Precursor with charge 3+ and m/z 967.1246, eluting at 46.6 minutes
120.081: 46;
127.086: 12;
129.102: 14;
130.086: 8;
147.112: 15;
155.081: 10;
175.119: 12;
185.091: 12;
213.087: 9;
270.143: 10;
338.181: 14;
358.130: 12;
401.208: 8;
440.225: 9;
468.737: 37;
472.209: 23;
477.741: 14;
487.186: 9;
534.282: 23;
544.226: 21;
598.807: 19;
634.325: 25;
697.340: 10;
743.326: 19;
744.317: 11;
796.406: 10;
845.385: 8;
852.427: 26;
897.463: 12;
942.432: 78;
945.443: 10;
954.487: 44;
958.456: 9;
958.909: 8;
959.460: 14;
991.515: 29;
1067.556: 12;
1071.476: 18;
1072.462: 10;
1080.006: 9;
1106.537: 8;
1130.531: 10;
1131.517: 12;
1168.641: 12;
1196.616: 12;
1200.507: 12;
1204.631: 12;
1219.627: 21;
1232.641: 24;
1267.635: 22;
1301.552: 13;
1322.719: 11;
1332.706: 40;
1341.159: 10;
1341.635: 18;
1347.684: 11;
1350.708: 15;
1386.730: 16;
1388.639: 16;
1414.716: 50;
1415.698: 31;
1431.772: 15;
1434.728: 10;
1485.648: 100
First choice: RGPPAAM(+15.99)VTGLEAFPSTEEPGSSFEYR, probability 0.99
PTMs: oxidation on M7 | Theoretical neutral mass: 2898.3494 Da | Precursor error: +0.9 ppm | Intensity explained: 57% | Observed mass: 2898.352 Da
Marked peaks: 120.081 -> imm. F, 127.086 -> internal GP-CO, 155.081 -> internal GP, 175.119 -> y1, 185.091 -> internal PS, 338.181 -> y2, 440.225 -> b9-H2O^2, 468.737 -> b10-H2O^2, 477.741 -> b10^2, 534.282 -> b11^2, 544.226 -> internal PSTEE, 598.807 -> b12^2, 634.325 -> b13^2, 697.340 -> b7, 743.326 -> y13^2, 796.406 -> b8, 845.385 -> y7, 897.463 -> b9, 942.432 -> y8, 954.487 -> b10, 1067.556 -> b11, 1071.476 -> y9, 1196.616 -> b12, 1200.507 -> y10, 1267.635 -> b13, 1301.552 -> y11, 1350.708 -> b14-CH4SO, 1414.716 -> b14, 1485.648 -> y13

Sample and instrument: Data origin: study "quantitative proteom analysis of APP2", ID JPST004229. The biological source of the sample is Arabidopsis thaliana. enzyme=trypsin. Data were collected with HCD fragmentation on Orbitrap Exploris 480.